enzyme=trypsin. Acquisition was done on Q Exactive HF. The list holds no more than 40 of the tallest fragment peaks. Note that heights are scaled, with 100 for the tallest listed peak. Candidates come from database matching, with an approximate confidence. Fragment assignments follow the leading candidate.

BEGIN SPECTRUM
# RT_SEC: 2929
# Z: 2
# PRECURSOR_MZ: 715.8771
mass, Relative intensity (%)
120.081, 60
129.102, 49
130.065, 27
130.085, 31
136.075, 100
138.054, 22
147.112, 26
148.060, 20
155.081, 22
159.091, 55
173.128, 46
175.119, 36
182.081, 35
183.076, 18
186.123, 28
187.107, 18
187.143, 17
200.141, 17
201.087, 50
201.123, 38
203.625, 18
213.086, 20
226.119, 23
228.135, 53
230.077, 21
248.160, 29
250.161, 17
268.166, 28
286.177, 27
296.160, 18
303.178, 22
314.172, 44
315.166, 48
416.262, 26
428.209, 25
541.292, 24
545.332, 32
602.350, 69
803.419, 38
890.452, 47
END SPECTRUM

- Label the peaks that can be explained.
  129.102 y1-H2O
130.085 y1-NH3
147.112 y1
183.076 b2-H2O
201.087 b2
248.160 y2
286.177 a3
296.160 b3-H2O
314.172 b3
315.166 internal SLN
428.209 b4
541.292 b5
545.332 y5
602.350 y6
803.419 y8
890.452 y9

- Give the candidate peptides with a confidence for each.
  (ac)-ASLNLSSNGPSITK (almost certain, 99%)

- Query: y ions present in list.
  y1, y2, y5, y6, y8 and y9.

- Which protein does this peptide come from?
  Drebrin-like protein B, partial (IFM46972_11501, A0A8H3SHK5, Aspergillus udagawae), residues 2 to 15 (other genes whose proteins hold it: 4).

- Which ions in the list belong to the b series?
  b2, b3, b4 and b5.